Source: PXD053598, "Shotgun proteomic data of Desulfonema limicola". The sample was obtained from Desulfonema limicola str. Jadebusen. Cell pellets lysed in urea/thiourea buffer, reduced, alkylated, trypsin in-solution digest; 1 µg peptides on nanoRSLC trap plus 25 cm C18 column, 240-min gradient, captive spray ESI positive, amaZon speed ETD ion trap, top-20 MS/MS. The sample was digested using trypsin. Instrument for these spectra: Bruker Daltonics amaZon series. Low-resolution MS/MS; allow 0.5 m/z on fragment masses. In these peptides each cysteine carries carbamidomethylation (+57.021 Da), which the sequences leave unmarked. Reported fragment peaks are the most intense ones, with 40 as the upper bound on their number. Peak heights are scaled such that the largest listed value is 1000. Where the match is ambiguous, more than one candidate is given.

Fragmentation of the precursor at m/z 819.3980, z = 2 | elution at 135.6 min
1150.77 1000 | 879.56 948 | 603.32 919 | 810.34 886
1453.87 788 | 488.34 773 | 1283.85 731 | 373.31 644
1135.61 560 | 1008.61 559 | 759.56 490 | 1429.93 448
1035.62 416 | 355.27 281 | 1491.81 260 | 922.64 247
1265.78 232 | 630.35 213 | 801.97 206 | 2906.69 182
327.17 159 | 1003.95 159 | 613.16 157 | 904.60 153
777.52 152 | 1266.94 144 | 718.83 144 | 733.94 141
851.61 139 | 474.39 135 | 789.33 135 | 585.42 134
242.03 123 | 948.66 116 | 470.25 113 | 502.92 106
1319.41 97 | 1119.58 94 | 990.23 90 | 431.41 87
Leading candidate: ALGLFQEYIDDPEK (secure, 99%)
Elemental formula: C75H112N16O25; Monoisotopic mass: 1636.7985 Da; Intensity explained: 76%; Taxon: Desulfonema limicola; Observed mass: 1636.781 Da
Fragment annotation: y3 +PEK = 373.31; y4 +D = 488.34; y5 +D = 603.32; y7 +YI = 879.56; y8 +E = 1008.61; y10 +FQ = 1283.85; y12 +GL = 1453.87; b6 = 630.35; b7 +E = 759.56; b8 +Y = 922.64; b9 +I = 1035.62; b10 +D = 1150.77; b11 +D = 1265.78; b13 +PE = 1491.81; y5-H2O = 585.42; y7-H2O²⁺ = 431.41; y9-NH3 = 1119.58; b8-H2O = 904.60; a5 = 474.39; b4 or y3-H2O = 355.27; p-H2O²⁺ = 810.34; b11 isotope = 1266.94